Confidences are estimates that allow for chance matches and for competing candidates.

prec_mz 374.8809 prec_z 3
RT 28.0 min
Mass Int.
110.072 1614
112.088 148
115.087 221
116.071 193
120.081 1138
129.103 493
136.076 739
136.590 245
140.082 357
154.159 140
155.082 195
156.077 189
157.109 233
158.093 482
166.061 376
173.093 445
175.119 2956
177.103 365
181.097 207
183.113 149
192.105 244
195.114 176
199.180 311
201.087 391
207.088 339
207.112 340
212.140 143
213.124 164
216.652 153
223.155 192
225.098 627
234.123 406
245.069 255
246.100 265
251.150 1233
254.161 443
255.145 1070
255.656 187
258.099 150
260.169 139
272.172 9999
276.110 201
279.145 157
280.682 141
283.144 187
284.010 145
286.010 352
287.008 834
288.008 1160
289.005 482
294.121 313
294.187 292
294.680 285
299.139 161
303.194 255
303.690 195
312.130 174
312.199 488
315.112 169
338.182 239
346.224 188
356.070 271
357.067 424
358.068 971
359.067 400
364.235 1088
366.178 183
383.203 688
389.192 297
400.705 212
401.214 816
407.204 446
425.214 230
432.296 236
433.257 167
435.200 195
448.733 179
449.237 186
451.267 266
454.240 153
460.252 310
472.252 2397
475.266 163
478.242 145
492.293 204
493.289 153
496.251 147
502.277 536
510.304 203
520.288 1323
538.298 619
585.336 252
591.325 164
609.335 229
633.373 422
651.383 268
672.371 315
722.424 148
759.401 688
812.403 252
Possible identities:
  IIHSSLAEPR - 0.99
Mods: none
Protein: Fatty acid synthase (FASN, P49327)
Protein positions: 2496-2505
Neutral mass: 1121.621 Da
Stretches of unproven order: none
Fragment annotation: 272.17 -> y2, 175.12 -> y1, 472.25 -> y4, 110.07 -> imm H, 520.29 -> b5-H2O, 251.15 -> int. IH, 364.24 -> b3, 255.15 -> y2-NH3, 401.21 -> y3, 383.20 -> y3-H2O, 759.40 -> y7, 225.10 -> int. HS, 538.30 -> b5, 158.09 -> y1-NH3, 173.09 -> int. AE-CO, 254.16 -> y2-H2O, 633.37 -> b6-H2O, 201.09 -> int. AE, 207.09 -> int. HS-H2O, 672.37 -> y6, 294.12 -> int. HSS-H2O, 199.18 -> a2, 651.38 -> b6, 451.27 -> b4, 585.34 -> y5, 136.59 -> y2^2, 192.11 -> y3-H2O^2, 338.18 -> int. IHS, 157.11 -> y1-H2O, 425.21 -> int. IHSS, 510.30 -> a5, 223.16 -> int. IH-CO, 346.22 -> b3-H2O, 449.24 -> y8^2 iso1, 448.73 -> y8^2, 312.13 -> int. HSS, 433.26 -> b4-H2O, 454.24 -> y4-H2O, 722.42 -> b7, 112.09 -> imm R-NH3

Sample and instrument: This one is from Homo sapiens. Fragment ions were generated by HCD.